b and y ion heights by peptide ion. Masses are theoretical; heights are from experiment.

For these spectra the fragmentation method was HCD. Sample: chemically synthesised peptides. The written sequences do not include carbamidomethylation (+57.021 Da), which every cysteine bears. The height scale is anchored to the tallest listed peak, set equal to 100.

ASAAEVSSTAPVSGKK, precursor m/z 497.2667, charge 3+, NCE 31
147.113,43 (y1)
159.076,52 (b2)
230.114,29 (b3)
301.151,11 (b4)
308.195,39 (y6++)
419.261,20 (y4)
430.193,26 (b5)
437.753,10 (y9++)
481.269,21 (y10++)
529.262,8 (b6)
530.803,20 (y11++)
595.325,31 (y12++)
615.382,100 (y6)
616.294,9 (b7)
630.843,50 (y13++)
666.362,46 (y14++)
686.420,22 (y7)
709.878,21 (y15++)
787.467,23 (y8)
874.499,23 (y9)
961.531,69 (y10)
1060.600,13 (y11)

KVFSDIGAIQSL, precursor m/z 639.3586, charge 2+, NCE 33
132.102,61 (y1)
219.134,78 (y2)
228.171,5 (b2)
345.695,1 (b6++)
347.193,16 (y3)
374.205,9 (b7++)
375.239,7 (b3)
460.277,3 (y4)
462.271,2 (b4)
466.266,3 (b9++)
573.811,5 (b11++)
577.298,14 (b5)
690.382,18 (b6)
747.404,27 (b7)
818.441,100 (b8)
931.525,39 (b9)
1059.583,12 (b10)
1146.615,5 (b11)

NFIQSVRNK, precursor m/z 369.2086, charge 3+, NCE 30
147.113,18 (y1)
258.666,3 (y4++)
261.156,12 (y2)
262.119,6 (b2)
302.182,32 (y5++)
366.212,53 (y6++)
417.257,17 (y3)
422.754,34 (y7++)
496.288,5 (y8++)
516.325,19 (y4)
603.357,100 (y5)
731.416,61 (y6)

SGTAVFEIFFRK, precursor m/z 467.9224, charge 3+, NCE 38
145.061,23 (b2)
147.113,7 (y1)
246.108,11 (b3)
299.179,11 (y4++)
303.214,9 (y2)
317.146,4 (b4)
355.721,6 (y5++)
416.214,4 (b5)
420.242,3 (y6++)
450.282,39 (y3)
493.777,13 (y7++)
543.311,3 (y8++)
578.829,2 (y9++)
597.351,100 (y4)
710.435,61 (y5)
839.477,47 (y6)
986.546,51 (y7)
1085.614,8 (y8)
1156.651,3 (y9)

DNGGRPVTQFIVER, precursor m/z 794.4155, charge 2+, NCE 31
175.119,24 (y1)
230.077,2 (b2)
304.162,3 (y2)
403.230,3 (y3)
463.228,2 (b9++)
500.221,13 (b5)
516.314,2 (y4)
536.762,3 (b10++)
544.809,4 (y9++)
642.838,2 (b12++)
663.382,3 (y5)
679.881,2 (y12++)
696.342,2 (b7)
736.902,100 (y13++)
791.441,2 (y6)
892.489,5 (y7)
925.449,4 (b9)
991.557,1 (y8)
1072.517,6 (b10)
1088.610,23 (y9)
1185.601,6 (b11)
1284.670,4 (b12)
1413.712,9 (b13)

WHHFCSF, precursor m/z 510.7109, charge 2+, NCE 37
166.086,100 (y1)
253.118,41 (y2)
304.640,22 (b4++)
324.146,49 (b2)
384.655,4 (b5++)
461.204,68 (b3)
608.273,4 (b4)
697.276,3 (y5)
768.303,3 (b5)

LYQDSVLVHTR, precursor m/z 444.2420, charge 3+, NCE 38
175.119,41 (y1)
207.116,16 (y3++)
256.651,6 (y4++)
276.167,30 (y2)
277.155,8 (b2)
313.193,7 (y5++)
362.727,3 (y6++)
405.213,1 (b3)
406.243,2 (y7++)
413.226,84 (y3)
463.756,1 (y8++)
512.294,86 (y4)
528.280,1 (b9++)
625.378,100 (y5)
724.446,19 (y6)
811.478,44 (y7)
926.505,40 (y8)
1054.564,3 (y9)
1055.552,1 (b9)

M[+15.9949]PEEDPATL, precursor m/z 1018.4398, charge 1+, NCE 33
233.150,37 (y2)
245.095,69 (b2)
304.187,8 (y3)
374.138,56 (b3)
401.239,99 (y4)
503.181,38 (b4)
516.266,10 (y5)
618.208,100 (b5)
786.297,11 (b7)
871.404,12 (y8)
887.345,9 (b8)

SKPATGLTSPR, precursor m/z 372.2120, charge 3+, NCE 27
157.097,5 (b3++)
175.119,22 (y1)
180.106,1 (y3++)
216.134,9 (b2)
230.629,4 (y4++)
272.172,23 (y2)
287.171,2 (y5++)
313.187,3 (b3)
359.204,33 (y3)
384.224,2 (b4)
450.251,3 (y9++)
460.251,100 (y4)
485.272,1 (b5)
514.298,1 (y10++)
542.293,19 (b6)
573.336,9 (y5)
630.357,10 (y6)
655.377,5 (b7)
731.405,5 (y7)
802.442,2 (y8)

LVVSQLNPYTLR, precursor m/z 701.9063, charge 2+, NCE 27
175.119,8 (y1)
213.160,100 (b2)
288.203,7 (y2)
312.228,23 (b3)
389.251,8 (y3)
399.260,7 (b4)
438.751,1 (y7++)
502.780,5 (y8++)
527.319,11 (b5)
546.296,8 (y9++)
552.314,4 (y4)
595.830,16 (y10++)
640.403,10 (b6)
645.364,2 (y11++)
649.367,81 (y5)
754.446,5 (b7)
763.410,75 (y6)
851.499,1 (b8)
876.494,58 (y7)
1004.552,23 (y8)
1014.562,1 (b9)
1091.584,77 (y9)
1115.609,1 (b10)
1190.653,52 (y10)
1228.694,1 (b11)
1289.721,1 (y11)